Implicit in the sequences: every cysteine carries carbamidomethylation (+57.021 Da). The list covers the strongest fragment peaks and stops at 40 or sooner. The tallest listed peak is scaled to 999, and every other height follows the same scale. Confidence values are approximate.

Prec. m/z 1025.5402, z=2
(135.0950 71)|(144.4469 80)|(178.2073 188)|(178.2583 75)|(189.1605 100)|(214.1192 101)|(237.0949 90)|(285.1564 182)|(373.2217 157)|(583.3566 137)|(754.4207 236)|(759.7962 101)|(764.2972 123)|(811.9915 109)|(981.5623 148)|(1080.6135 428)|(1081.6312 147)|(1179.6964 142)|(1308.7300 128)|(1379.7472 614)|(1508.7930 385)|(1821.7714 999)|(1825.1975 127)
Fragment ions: 373.2217 is y3 +PTR | 583.3566 is y5 +PL | 754.4207 is y7 +GN | 981.5623 is y9 +NL | 1080.6135 is y10 +V | 1179.6964 is y11 +V | 1308.7300 is y12 +E | 1379.7472 is y13 +A | 1508.7930 is y14 +E | 214.1192 is b2 +VN | 285.1564 is b3 +A
Sequence: VNAAWEAEVVNLGNPLPTR [99%]
Formula: C91H144N26O28
Theoretical neutral mass: 2049.0643 Da
Share of listed intensity explained: 55%
Bond coverage: 11 of 18
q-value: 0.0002
Species: Trichoplusia ni

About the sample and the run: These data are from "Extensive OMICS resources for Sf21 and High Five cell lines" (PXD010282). The study's record names Spodoptera frugiperda and Trichoplusia ni. Sample conditions: strain: High Five; material: cells; extract: tryptic peptides, high pH reversed-phase prefractionated; method: MaxQuant Andromeda peak list, HCD FTMS. The digesting enzyme was trypsin. Fragment m/z values are singly charged equivalents where a charge could be assigned, and as recorded otherwise.